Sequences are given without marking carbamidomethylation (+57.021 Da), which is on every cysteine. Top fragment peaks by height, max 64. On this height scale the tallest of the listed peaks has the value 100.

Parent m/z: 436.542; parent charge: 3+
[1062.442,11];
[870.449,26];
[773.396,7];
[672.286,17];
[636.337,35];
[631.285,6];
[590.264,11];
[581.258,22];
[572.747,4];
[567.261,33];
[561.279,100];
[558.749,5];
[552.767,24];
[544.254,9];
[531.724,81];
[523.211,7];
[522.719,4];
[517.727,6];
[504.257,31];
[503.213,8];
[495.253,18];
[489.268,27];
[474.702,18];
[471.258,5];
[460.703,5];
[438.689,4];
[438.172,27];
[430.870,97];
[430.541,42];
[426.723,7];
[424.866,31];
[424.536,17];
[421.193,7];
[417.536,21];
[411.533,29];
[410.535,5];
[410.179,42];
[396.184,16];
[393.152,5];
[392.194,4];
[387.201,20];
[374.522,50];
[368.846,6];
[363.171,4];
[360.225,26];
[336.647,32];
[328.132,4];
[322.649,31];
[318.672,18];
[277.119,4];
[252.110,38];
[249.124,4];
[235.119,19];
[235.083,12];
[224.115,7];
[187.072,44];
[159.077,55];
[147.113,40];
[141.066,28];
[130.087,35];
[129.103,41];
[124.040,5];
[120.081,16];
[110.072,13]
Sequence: GENHPHFEGGVK 0.99
Molecular formula: C57H82N18O18
Monoisotopic mass: 1306.6054 Da
Backbone bonds with an ion: 11 of 11
Observed mass: 1306.604 Da
Peak labels:
imm. H	110.07
imm. F	120.08
y1-H2O	129.10
y1-NH3	130.09
y1	147.11
a2	159.08
b2	187.07
NH-CO internal	224.12
HP internal	235.12
FE-CO internal	249.12
NH internal	252.11
FE internal	277.12
y6^2	318.67
b6-NH3^2	328.13
b6^2	336.65
y4	360.23
y10^3	374.52
y7^2	387.20
b7^2	410.18
y11^3	417.54
y8-H2O^2	426.72
precursor-H2O^3	430.54
precursor-NH3^3	430.87
b4	438.17
y5-H2O	471.26
b8^2	474.70
y5	489.27
y9-H2O^2	495.25
b9^2	503.21
y9^2	504.26
b10-H2O^2	522.72
b10-NH3^2	523.21
b10^2	531.72
y10-NH3^2	552.77
y10^2	561.28
b11-NH3^2	572.75
b11^2	581.26
y6	636.34
b6	672.29
y7	773.40
y8	870.45
b10	1062.44

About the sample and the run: Recorded for this sample: run type: standard. Fragment ions were generated by HCD. Sample: chemically synthesised peptides.